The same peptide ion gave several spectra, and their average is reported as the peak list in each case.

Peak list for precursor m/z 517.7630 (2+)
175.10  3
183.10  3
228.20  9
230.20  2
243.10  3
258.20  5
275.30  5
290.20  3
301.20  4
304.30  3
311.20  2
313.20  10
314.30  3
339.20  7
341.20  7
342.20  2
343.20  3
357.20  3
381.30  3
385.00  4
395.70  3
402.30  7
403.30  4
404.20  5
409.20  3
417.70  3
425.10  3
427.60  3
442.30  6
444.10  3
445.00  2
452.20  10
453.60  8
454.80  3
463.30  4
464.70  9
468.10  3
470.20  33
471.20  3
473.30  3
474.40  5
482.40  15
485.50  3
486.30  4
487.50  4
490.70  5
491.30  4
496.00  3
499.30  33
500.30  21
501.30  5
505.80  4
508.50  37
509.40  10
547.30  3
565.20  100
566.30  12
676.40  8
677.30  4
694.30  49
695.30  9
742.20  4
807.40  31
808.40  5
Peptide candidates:
1. AGVLEPSM(ox)SK | 99%
Modifications: oxidation on M8
Molecular formula: C43H75N11O16S
Matched intensity: 59%
Backbone bonds with an ion: 5 of 9
From protein: T-complex protein 1 subunit alpha (cct1, O94501)
Stretches of unproven order: G2-V3, P6-S7, M8-K10
Annotated peaks: y_3 (381.30), y_5 (565.20), y_6 (694.30), y_7 (807.40), y_9++ (482.40), b_3 (228.20), b_4 (341.20), b_5 (470.20), y_5-H2O (547.30), b_5-H2O (452.20), a_4 (313.20), a_5 (442.30), precursor-H2O++ (508.50), b_5 isotope (471.20), y_5 isotope (566.30), y_6 isotope (695.30), y_7 isotope (808.40)

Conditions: The sample analysed here came from Schizosaccharomyces pombe. Dissociation method: CID. Low-resolution MS/MS; allow 0.5 m/z on fragment masses.